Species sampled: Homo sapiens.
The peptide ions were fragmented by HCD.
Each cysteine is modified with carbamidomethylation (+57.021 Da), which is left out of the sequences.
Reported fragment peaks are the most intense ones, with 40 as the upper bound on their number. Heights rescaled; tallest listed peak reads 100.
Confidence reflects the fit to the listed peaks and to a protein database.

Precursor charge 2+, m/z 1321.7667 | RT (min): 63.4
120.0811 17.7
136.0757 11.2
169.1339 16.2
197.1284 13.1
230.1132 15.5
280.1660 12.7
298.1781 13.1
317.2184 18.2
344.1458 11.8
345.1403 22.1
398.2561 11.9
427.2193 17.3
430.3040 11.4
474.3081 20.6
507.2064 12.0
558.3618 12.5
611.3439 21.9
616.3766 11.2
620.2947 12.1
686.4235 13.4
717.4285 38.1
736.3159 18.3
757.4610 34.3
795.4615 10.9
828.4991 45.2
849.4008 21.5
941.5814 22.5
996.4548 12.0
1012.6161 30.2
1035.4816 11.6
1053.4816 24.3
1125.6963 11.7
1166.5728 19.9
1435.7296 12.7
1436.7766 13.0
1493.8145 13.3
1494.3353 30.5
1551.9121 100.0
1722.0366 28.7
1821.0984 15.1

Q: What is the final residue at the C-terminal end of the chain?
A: Lysine (K)

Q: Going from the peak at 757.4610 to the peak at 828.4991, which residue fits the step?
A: For a gap of 71.0381, the match is alanine (A), with residue mass 71.0371.

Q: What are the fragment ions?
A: {"1551.9121": "y(15)", "828.4991": "y(8)", "757.4610": "y(7)", "1012.6161": "y(10)", "1722.0366": "y(17)", "941.5814": "y(9)", "611.3439": "internal-PVTEIA", "317.2184": "y(3)", "120.0811": "Imm-F", "427.2193": "internal-PVTE", "169.1339": "internal-PV-CO", "1821.0984": "y(18)", "686.4235": "y(6)", "298.1781": "internal-PVT", "197.1284": "internal-PV", "280.1660": "internal-PVT-H2O", "558.3618": "y(5)", "1125.6963": "y(11)", "430.3040": "y(4)", "136.0757": "Imm-Y"}

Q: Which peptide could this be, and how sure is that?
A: VEYIFGIVGIPVTEIAIAAQQLGIK
How sure: 0.99

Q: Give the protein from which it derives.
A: 2-hydroxyacyl-CoA lyase 1 (HACL1, Q9UJ83), residues 29 to 53.

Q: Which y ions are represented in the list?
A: y3, y4, y5, y6, y7, y8, y9, y10, y11, y15, y17 and y18.

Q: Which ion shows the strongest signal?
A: The peak at m/z 1551.9121 is assigned to y(15), which represents the last 15 residues (PVTEIAIAAQQLGIK), charge 1+.